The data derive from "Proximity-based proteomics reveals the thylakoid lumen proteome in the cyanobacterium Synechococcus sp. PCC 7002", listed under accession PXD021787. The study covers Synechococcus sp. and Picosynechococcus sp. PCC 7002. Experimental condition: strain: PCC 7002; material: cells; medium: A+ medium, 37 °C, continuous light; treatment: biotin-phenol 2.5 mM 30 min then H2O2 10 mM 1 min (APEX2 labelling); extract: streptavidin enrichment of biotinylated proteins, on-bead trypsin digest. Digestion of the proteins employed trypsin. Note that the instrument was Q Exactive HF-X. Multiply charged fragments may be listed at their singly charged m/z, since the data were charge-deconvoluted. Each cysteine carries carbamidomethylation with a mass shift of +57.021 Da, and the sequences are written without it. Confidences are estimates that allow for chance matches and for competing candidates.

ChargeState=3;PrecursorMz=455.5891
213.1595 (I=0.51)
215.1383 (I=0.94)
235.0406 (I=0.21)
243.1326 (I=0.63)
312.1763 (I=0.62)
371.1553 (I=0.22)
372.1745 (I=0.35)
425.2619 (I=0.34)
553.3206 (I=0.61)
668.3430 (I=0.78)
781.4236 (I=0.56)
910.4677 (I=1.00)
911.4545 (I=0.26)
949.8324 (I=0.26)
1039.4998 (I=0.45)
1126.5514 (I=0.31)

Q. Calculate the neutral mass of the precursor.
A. Evaluating 3 × (m/z − 1.00728) gives 1363.745 Da.

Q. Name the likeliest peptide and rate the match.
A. VLLEEIDQLHR (confident, 99%)

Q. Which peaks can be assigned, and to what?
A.
312.1763	y2
425.2619	y3
553.3206	y4
668.3430	y5
781.4236	y6
910.4677	y7
1039.4998	y8
213.1595	b2
215.1383	internal LE-CO
243.1326	internal LE
372.1745	internal LEE

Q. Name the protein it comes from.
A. Adenylosuccinate synthetase (purA, B1XIL5, Picosynechococcus sp.), residues 78 to 88.

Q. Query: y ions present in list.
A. y2, y3, y4, y5, y6, y7 and y8.